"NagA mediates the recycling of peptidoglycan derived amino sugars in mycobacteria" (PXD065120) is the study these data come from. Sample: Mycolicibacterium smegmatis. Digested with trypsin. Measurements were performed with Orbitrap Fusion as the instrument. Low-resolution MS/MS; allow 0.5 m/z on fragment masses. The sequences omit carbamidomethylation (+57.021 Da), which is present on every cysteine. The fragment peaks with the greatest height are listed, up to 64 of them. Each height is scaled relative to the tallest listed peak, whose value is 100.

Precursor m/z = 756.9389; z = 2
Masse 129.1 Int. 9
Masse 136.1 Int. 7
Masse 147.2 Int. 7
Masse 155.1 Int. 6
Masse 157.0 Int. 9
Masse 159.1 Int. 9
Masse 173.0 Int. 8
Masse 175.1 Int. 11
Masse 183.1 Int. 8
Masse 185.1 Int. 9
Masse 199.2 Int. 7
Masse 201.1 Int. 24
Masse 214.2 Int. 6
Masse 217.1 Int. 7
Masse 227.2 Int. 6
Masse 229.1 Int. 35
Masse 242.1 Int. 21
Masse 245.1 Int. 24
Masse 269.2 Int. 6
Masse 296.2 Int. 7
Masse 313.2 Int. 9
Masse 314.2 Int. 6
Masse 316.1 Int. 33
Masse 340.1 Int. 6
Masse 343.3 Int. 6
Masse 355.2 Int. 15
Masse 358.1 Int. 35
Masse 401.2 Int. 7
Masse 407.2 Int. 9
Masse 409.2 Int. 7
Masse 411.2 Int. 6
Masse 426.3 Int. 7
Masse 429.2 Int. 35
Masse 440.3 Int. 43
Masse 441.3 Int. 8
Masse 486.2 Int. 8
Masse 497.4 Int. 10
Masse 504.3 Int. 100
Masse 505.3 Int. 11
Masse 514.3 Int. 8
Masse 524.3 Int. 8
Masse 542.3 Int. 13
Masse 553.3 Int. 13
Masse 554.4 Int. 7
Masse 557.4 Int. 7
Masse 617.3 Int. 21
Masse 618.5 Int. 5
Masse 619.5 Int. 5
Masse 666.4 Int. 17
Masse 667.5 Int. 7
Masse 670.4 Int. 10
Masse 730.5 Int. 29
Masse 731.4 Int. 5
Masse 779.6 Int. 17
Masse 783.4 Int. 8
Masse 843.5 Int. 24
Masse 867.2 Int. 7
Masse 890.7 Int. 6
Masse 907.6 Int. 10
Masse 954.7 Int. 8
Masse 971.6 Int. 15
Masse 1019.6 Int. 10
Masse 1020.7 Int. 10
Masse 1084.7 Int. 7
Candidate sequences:
1. LDEALQIILPM(+15.99)LK, probability 99%
Modified residues: oxidation on M11
Chemical formula: C69H121N15O20S
Precursor mass error: -0.0 ppm
Explained intensity: 53%
Backbone bonds with an ion: 10 of 12
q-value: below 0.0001
Protein's organism: Mycolicibacterium smegmatis
Neutral mass: 1511.863 Da
Order taken from the database: L1-D2, M11-L12
Fragment assignments:
- 147.2: y1
- 407.2: y3
- 504.3: y4
- 617.3: y5
- 730.5: y6
- 843.5: y7
- 971.6: y8
- 1084.7: y9
- 229.1: b2
- 358.1: b3
- 429.2: b4
- 542.3: b5
- 670.4: b6
- 783.4: b7
- 129.1: y1-H2O
- 242.1: y2-H2O
- 340.1: b3-H2O
- 411.2: b4-H2O
- 524.3: b5-H2O
- 201.1: a2
- 401.2: a4
- 514.3: a5
- 505.3: y4 M+1
- 618.5: y5 M+1
- 731.4: y6 M+1